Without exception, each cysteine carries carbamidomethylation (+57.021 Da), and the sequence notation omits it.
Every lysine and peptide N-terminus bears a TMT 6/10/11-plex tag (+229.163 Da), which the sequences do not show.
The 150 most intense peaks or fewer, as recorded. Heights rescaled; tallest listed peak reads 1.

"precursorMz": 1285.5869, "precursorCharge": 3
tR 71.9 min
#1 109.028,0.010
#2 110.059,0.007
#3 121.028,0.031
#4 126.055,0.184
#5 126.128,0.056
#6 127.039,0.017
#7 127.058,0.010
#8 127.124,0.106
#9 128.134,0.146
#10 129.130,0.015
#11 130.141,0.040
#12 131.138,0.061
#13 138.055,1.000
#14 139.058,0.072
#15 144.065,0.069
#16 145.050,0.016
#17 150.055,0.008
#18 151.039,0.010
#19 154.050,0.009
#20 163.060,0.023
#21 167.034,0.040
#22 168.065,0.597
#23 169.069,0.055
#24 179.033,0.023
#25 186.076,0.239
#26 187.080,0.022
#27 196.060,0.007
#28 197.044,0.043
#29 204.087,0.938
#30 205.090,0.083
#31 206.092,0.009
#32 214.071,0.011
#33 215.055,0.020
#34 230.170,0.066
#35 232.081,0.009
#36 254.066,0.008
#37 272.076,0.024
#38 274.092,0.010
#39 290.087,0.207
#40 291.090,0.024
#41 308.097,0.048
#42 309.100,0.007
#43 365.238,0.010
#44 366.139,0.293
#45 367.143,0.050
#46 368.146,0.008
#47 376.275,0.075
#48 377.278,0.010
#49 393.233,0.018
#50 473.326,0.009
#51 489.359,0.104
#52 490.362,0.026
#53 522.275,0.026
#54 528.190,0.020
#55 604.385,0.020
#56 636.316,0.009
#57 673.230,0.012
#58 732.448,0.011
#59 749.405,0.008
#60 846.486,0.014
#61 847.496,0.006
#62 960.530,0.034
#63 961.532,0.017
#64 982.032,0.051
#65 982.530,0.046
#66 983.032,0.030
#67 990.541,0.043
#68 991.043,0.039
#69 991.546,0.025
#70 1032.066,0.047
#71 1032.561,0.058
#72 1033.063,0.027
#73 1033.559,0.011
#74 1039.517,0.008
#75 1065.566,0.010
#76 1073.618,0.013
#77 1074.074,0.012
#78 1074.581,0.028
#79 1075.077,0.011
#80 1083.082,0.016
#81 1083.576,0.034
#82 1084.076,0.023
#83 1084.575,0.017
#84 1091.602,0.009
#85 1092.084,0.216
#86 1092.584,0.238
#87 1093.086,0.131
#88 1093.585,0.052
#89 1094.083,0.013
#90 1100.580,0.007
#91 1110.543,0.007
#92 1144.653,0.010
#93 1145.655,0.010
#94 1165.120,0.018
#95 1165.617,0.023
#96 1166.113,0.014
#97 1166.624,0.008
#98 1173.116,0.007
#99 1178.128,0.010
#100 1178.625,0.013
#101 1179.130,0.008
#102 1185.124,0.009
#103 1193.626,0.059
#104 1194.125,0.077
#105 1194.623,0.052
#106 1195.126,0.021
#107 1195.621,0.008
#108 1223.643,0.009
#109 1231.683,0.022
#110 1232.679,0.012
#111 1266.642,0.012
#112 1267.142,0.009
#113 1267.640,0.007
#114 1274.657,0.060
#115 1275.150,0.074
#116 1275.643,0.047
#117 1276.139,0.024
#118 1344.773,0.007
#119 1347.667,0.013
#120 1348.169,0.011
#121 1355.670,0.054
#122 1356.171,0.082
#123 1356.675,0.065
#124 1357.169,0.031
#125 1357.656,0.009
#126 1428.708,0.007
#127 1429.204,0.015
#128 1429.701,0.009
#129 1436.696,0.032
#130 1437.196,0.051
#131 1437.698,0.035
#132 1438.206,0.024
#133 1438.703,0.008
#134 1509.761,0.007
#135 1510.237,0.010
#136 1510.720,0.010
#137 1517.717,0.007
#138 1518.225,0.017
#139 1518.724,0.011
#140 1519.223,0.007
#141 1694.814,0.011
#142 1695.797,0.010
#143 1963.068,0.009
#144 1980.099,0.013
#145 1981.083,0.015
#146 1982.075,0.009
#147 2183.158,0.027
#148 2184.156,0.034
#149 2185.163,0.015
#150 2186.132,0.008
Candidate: YEN(+1872.65)LSAINNQDIK via the M+2 peak (high, 90%)
Modified residues: an N-glycan of composition HexNAc3Hex5Fuc1NeuGc1 on N3
Peak labels:
| m/z | ion |
|---|---|
| 126.128 | tag reporter |
| 127.124 | tag reporter |
| 128.134 | tag reporter |
| 129.130 | tag reporter |
| 130.141 | tag reporter |
| 131.138 | tag reporter |
| 138.055 | ox HexNAc fragment |
| 139.058 | ox HexNAc fragment isotope |
| 144.065 | ox HexNAc fragment |
| 168.065 | ox HexNAc-2H2O |
| 169.069 | ox HexNAc-2H2O isotope |
| 186.076 | ox HexNAc-H2O |
| 187.080 | ox HexNAc-H2O isotope |
| 204.087 | ox HexNAc |
| 205.090 | ox HexNAc isotope |
| 206.092 | ox HexNAc 2nd isotope |
| 230.170 | tag ion |
| 290.087 | ox NeuGc-H2O |
| 291.090 | ox NeuGc-H2O isotope |
| 308.097 | ox NeuGc |
| 309.100 | ox NeuGc isotope |
| 365.238 | a1 |
| 366.139 | ox HexHexNAc |
| 367.143 | ox HexHexNAc isotope |
| 368.146 | ox HexHexNAc 2nd isotope |
| 376.275 | y1 |
| 377.278 | y1 isotope |
| 393.233 | b1 |
| 489.359 | y2 |
| 490.362 | y2 isotope |
| 522.275 | b2 |
| 528.190 | ox Hex2HexNAc |
| 604.385 | y3 |
| 732.448 | y4 |
| 846.486 | y5 |
| 847.496 | y5 isotope |
| 960.530 | y6 |
| 961.532 | y6 isotope |
| 990.541 | Y0 2+ |
| 991.043 | Y0 2+ isotope |
| 991.546 | Y0 2+ 2nd isotope |
| 1073.618 | y7 |
| 1092.084 | Y1 2+ |
| 1092.584 | Y1 2+ isotope |
| 1093.086 | Y1 2+ 2nd isotope |
| 1093.585 | Y1 2+ 3rd isotope |
| 1144.653 | y8 |
| 1145.655 | y8 isotope |
| 1165.120 | Y1+Fuc 2+ |
| 1165.617 | Y1+Fuc 2+ isotope |
| 1166.113 | Y1+Fuc 2+ 2nd isotope |
| 1166.624 | Y1+Fuc 2+ 3rd isotope |
| 1193.626 | Y2 2+ |
| 1194.125 | Y2 2+ isotope |
| 1194.623 | Y2 2+ 2nd isotope |
| 1195.126 | Y2 2+ 3rd isotope |
| 1231.683 | y9 |
| 1232.679 | y9 isotope |
| 1266.642 | Y2+Fuc 2+ |
| 1267.142 | Y2+Fuc 2+ isotope |
| 1267.640 | Y2+Fuc 2+ 2nd isotope |
| 1274.657 | Y3 2+ |
| 1275.150 | Y3 2+ isotope |
| 1275.643 | Y3 2+ 2nd isotope |
| 1276.139 | Y3 2+ 3rd isotope |
| 1355.670 | Y4 2+ |
| 1356.171 | Y4 2+ isotope |
| 1356.675 | Y4 2+ 2nd isotope |
| 1357.169 | Y4 2+ 3rd isotope |
| 1436.696 | Y5 2+ |
| 1437.196 | Y5 2+ isotope |
| 1437.698 | Y5 2+ 2nd isotope |
| 1438.206 | Y5 2+ 3rd isotope |
| 2183.158 | Y1 |
| 2184.156 | Y1 isotope |
| 2185.163 | Y1 2nd isotope |

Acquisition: The origin of the sample is Canis lupus. Serum proteomes of dogs were compared across four groups: healthy controls, idiopathic epilepsy with antiepileptic medication, idiopathic epilepsy without medication, and structural epilepsy. Samples were labeled with TMT six-plex and pooled with an internal standard. The sample: material: serum. Peptides were generated by digestion with trypsin. MS/MS acquired on Q Exactive.